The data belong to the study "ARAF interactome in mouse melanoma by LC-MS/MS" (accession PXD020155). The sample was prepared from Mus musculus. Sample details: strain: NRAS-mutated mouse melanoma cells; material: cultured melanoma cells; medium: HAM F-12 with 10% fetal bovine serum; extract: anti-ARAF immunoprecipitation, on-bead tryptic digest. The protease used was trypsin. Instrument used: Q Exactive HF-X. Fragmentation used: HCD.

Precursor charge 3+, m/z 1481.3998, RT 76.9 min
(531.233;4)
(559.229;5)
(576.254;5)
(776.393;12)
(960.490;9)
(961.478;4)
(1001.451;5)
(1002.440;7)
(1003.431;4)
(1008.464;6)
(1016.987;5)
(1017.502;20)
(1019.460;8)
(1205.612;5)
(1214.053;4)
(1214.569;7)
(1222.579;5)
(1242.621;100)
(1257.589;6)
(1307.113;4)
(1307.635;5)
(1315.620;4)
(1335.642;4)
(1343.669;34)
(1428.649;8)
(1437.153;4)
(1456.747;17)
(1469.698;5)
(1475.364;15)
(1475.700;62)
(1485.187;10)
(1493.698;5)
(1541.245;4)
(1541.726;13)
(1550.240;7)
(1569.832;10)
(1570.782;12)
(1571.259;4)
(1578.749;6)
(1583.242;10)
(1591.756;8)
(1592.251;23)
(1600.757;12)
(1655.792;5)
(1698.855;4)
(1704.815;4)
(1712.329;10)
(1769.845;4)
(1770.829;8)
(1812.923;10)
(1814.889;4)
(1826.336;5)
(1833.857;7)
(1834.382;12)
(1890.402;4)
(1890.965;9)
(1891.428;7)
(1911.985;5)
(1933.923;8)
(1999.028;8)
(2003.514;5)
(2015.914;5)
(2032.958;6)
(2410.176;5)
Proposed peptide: QFYHSIQDLSGGSRQQEAPSNLSVNELLTPQGPSPFTQQR (prob. 90%)
Mods: none
Elemental formula: C192H297N57O65
Monoisotopic mass: 4441.1687 Da
Mass error: +2.0 ppm
Cleavages seen: 17 of 39
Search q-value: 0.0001
Source protein: Serine/threonine-protein kinase A-Raf (Araf, P04627)
Location: 153-192
Taxon: Mus musculus
Neutral mass: 4441.178 Da
Ion assignments: y11 at 1242.62; prec-NH3 3+ at 1475.70; y12 at 1343.67; b29-NH3 2+ at 1592.25; y9 at 1017.50; y13 at 1456.75; prec-H2O 3+ at 1475.36; b28-NH3 2+ at 1541.73; b29 2+ at 1600.76; y6 at 776.39; y14 at 1569.83; b27-NH3 2+ at 1485.19; y16 at 1812.92; y8 at 960.49; y18 at 1999.03; b29-H2O 2+ at 1591.76; b26-NH3 2+ at 1428.65; b8 at 1019.46; b8-NH3 at 1002.44; b28 2+ at 1550.24; b34 2+ at 1833.86; b23-NH3 2+ at 1257.59; b18 at 2032.96; b18-NH3 2+ at 1008.46; y31 2+ at 1655.79; b18-NH3 at 2015.91; b22 2+ at 1222.58; b27 2+ at 1493.70; y22 2+ at 1205.61; b18 2+ at 1016.99; y17 at 1911.99; b8-H2O at 1001.45; b4-NH3 at 559.23; b4 at 576.25; y33 2+ at 1769.85; b24-NH3 2+ at 1307.11; y15 at 1698.86; b24 2+ at 1315.62; b15 at 1704.82; b28-H2O 2+ at 1541.25; b16-H2O at 1814.89; b26 2+ at 1437.15; b22-NH3 2+ at 1214.05